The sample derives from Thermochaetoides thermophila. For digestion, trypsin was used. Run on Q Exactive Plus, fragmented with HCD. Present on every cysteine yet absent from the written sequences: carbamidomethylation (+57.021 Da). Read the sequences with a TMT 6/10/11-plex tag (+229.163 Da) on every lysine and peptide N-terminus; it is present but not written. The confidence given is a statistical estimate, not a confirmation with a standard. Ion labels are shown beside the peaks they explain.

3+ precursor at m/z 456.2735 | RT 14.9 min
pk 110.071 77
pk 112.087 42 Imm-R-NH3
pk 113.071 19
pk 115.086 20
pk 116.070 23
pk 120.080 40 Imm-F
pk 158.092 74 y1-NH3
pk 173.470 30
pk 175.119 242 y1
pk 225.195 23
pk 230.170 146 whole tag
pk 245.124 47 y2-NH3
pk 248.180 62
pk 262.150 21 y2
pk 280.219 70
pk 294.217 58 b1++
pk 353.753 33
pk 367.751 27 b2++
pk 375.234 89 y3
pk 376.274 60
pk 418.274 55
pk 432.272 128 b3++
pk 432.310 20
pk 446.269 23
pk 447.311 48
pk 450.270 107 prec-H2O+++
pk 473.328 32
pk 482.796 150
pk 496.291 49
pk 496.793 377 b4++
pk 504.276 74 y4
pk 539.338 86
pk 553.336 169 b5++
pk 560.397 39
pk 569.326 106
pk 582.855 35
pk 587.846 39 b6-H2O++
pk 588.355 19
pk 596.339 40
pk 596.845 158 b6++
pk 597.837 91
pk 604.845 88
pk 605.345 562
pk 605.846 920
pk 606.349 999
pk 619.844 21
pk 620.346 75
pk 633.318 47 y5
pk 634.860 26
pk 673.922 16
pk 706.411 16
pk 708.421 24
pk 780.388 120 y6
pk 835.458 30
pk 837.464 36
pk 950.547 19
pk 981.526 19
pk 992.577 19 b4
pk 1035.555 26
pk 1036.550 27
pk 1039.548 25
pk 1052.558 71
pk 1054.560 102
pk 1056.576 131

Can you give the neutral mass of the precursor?
With 1.00728 as the proton mass, (m/z − 1.00728) × 3 = 1365.799 Da.

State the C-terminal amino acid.
Arginine, symbol R.

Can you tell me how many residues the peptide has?
It has 7 residues.

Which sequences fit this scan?
KFEELSR - 0.99

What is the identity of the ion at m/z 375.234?
Ion y3 is the peak at m/z 375.234: the last 3 residues (LSR), charge 1+.

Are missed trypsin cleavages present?
Number missed: 1, directly after K1.

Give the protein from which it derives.
Uncharacterized protein (CTHT_0043130, G0SAQ6, Chaetomium thermophilum), residues 697 to 703.